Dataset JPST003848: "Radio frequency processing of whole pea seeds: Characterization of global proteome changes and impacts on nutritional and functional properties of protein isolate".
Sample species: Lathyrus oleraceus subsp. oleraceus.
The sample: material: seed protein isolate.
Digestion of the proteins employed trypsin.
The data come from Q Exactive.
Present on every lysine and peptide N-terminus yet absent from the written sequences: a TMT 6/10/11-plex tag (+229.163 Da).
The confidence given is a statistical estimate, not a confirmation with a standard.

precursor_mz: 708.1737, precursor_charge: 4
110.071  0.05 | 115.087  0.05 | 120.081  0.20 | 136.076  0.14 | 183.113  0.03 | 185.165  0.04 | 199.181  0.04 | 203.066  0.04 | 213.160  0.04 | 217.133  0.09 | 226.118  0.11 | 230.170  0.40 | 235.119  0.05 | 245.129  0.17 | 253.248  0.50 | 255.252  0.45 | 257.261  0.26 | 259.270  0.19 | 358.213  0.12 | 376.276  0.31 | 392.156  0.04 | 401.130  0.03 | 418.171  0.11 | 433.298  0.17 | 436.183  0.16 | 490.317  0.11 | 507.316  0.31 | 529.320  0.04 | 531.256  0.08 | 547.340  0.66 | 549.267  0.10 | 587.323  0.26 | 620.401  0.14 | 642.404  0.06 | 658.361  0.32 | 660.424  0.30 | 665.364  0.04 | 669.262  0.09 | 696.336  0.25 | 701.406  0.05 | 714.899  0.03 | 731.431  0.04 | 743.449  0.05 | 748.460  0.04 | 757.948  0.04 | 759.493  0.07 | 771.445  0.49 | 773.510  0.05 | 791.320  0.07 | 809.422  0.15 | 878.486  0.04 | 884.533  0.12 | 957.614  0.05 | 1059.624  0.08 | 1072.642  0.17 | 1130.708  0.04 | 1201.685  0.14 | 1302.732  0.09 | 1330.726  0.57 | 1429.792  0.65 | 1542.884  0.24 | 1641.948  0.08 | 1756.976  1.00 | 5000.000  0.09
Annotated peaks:
ion	m/z
intact tag	230.170
y1	376.276
y2	507.316
y3	620.401
y4-NH3	731.431
y4	748.460
b4	957.614
b5	1072.642
b6	1201.685
a7	1302.732
b7	1330.726
b8	1429.792
b9	1542.884
b10	1641.948
b11	1756.976
Candidate peptides:
#1 EQIKDEEVIVDVLLQLMK | 0.99
PTMs: only the fixed ones
Elemental formula: C119[13C]12H224N25[15N]3O37S
Calculated monoisotopic mass: 2828.6542 Da
Precursor mass error: +4.1 ppm
Neutral mass: 2828.666 Da
Order not shown by the fragments: E1-K4, V12-L14